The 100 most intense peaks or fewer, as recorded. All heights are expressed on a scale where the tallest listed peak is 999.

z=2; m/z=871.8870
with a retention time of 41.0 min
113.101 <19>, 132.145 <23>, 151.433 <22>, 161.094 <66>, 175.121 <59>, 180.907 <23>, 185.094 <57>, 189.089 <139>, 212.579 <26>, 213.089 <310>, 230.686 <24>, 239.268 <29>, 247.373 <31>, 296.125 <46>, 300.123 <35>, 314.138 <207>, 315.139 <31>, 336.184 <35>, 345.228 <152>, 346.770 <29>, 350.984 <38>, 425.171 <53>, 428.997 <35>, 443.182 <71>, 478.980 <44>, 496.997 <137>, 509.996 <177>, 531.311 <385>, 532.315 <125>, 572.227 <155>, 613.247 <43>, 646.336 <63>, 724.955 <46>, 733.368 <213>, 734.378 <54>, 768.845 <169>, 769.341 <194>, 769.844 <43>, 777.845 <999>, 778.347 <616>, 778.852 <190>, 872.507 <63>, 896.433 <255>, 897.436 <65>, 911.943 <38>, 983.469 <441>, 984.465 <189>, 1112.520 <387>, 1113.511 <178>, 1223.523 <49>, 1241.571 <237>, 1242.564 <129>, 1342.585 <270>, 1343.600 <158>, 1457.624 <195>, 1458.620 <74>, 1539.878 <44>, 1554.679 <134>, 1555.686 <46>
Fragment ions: 161.094 = a2, 175.121 = y1, 185.094 = int. SP, 189.089 = b2, 213.089 = int. PD, 296.125 = int. PDT-H2O, 300.123 = int. SPD, 314.138 = int. PDT, 315.139 = int. PDT iso1, 345.228 = y3, 443.182 = int. PDTE, 531.311 = y4, 532.315 = y4 iso1, 572.227 = int. PDTEE, 613.247 = b6-H2O, 646.336 = y5, 733.368 = y6, 734.378 = y6 iso1, 768.845 = y13-H2O(2+), 769.341 = y13-NH3(2+), 769.844 = y13-NH3(2+) iso1, 777.845 = y13(2+), 778.347 = y13(2+) iso1, 778.852 = y13(2+) iso2, 896.433 = y7, 897.436 = y7 iso1, 983.469 = y8, 984.465 = y8 iso1, 1112.520 = y9, 1223.523 = y10-H2O, 1241.571 = y10, 1242.564 = y10 iso1, 1342.585 = y11, 1457.624 = y12, 1458.620 = y12 iso1, 1554.679 = y13, 1555.686 = y13 iso1
Best match: TSPDTEESYSDWGLR (99%)
Mods: none; Elemental formula: C74H107N19O30; Theoretical neutral mass: 1741.7431 Da; Error: +9.4 ppm; Protein match: Group XIIB secretory phospholipase A2-like protein (PLA2G12B, Q9BX93); Position in protein: 23-37; Protein's organism: Homo sapiens; Neutral mass: 1741.759 Da

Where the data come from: In terms of species, the sample is from Homo sapiens. Ion dissociation was performed by HCD.